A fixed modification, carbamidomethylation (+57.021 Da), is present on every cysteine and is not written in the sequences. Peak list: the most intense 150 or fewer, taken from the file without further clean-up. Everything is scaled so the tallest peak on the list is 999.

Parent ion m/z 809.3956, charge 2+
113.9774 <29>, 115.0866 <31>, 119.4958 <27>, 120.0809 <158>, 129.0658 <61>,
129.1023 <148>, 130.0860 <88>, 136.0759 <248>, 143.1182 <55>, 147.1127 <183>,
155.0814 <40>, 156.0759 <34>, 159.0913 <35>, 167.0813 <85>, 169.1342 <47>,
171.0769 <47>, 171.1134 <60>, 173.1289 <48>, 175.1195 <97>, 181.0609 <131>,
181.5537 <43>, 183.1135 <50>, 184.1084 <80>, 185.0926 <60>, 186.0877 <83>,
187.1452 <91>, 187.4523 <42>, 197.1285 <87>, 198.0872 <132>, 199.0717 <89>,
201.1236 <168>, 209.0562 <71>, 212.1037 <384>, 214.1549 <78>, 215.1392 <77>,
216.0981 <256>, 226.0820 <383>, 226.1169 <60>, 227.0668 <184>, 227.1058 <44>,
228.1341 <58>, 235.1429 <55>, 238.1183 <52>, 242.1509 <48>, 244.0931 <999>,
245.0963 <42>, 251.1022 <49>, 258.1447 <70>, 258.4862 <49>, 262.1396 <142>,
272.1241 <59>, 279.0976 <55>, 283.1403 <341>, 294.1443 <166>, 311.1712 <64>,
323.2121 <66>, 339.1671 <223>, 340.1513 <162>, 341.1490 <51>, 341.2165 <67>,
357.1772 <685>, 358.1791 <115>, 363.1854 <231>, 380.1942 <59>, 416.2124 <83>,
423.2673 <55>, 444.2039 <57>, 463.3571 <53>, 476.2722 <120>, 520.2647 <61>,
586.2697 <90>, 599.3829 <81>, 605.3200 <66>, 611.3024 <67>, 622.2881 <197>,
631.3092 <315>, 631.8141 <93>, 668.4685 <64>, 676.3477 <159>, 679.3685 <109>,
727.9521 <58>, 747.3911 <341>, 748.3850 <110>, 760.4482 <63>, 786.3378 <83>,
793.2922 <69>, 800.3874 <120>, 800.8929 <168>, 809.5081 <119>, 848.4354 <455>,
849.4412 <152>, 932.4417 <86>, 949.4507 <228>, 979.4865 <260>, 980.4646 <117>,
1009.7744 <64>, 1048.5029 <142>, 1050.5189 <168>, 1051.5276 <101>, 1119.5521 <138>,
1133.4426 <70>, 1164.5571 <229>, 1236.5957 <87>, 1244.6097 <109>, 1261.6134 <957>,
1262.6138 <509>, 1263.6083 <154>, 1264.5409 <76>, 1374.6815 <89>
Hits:
1) QDLPNAMTAAELTDK (0.99)
Bond coverage: 13 of 14 | Stretches of unproven order: Q1-D2
Ions assigned:
* 129.10 = y1-H2O+
* 130.09 = y1-NH3+
* 147.11 = y1+
* 184.11 = int. PN-CO
* 186.09 = int. NA
* 187.15 = int. LT-CO
* 197.13 = int. LT-H2O
* 212.10 = int. PN
* 215.14 = int. LT
* 216.10 = a2+
* 226.08 = b2-H2O+
* 227.07 = b2-NH3+
* 244.09 = b2+
* 245.10 = b2+ isotope
* 262.14 = y2+
* 272.12 = int. AAE
* 283.14 = int. PNA
* 339.17 = b3-H2O+
* 340.15 = b3-NH3+
* 357.18 = b3+
* 358.18 = b3+ isotope
* 363.19 = y3+
* 416.21 = y8-NH3++
* 476.27 = y4+
* 586.27 = int. PNAMTA
* 605.32 = y5+
* 622.29 = b6-NH3+
* 631.31 = y12++
* 631.81 = y12++ isotope
* 676.35 = y6+
* 747.39 = y7+
* 800.39 = parent-H2O++
* 800.89 = parent-H2O++ isotope
* 848.44 = y8+
* 849.44 = y8+ isotope
* 979.49 = y9+
* 1050.52 = y10+
* 1051.53 = y10+ isotope
* 1164.56 = y11+
* 1261.61 = y12+
* 1262.61 = y12+ isotope
* 1263.61 = y12+ 2nd isotope
* 1374.68 = y13+

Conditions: Proteins were cut into peptides with trypsin. Fragmentation type: HCD.